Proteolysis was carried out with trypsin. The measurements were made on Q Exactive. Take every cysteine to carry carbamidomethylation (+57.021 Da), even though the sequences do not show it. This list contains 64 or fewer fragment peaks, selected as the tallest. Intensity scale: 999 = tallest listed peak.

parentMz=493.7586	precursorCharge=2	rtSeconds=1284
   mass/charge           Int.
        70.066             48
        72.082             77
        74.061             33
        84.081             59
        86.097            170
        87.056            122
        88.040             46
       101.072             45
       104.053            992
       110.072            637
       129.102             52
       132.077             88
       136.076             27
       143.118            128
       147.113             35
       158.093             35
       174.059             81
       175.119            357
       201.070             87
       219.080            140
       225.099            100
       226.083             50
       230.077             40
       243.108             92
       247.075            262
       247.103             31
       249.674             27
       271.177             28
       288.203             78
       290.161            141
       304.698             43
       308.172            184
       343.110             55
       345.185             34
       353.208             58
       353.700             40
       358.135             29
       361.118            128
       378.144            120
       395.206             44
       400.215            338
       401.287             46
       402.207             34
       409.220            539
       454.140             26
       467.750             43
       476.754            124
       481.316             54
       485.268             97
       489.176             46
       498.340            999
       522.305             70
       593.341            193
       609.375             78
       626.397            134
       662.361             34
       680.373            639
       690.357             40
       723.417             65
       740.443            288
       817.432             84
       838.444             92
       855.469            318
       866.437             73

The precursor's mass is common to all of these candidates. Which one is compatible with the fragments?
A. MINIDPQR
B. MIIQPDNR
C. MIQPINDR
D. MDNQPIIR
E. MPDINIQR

D. Counting the matched b and y ions gives 3 for A, 2 for B, 2 for C, 11 for D and 2 for E.

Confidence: near certain
Peak identities:
ion	m/z
y4	498.340
Imm-M	104.053
y1	175.119
y7	855.469
y6	740.443
b2	247.075
Imm-L/I	86.097
a2	219.080
y5	626.397
b3	361.118
Imm-N	87.056
int. NQ	243.108
y7-NH3	838.444
y2	288.203
y5-NH3	609.375
y6-NH3	723.417
b3-H2O	343.110
y4-NH3	481.316
Imm-P	70.066
b4	489.176
Imm-D	88.040
y3	401.287
Imm-Q	101.072
int. DN	230.077
y1-NH3	158.093
int. DNQ	358.135
y2-NH3	271.177
y4^2	249.674
Likely co-fragmented peptide: GLHSAFTVR, 2+, precursor 494.27. Ions: b3 308.172, b4 395.206, y4 522.305, y5 593.341, y6 680.373, y7 817.432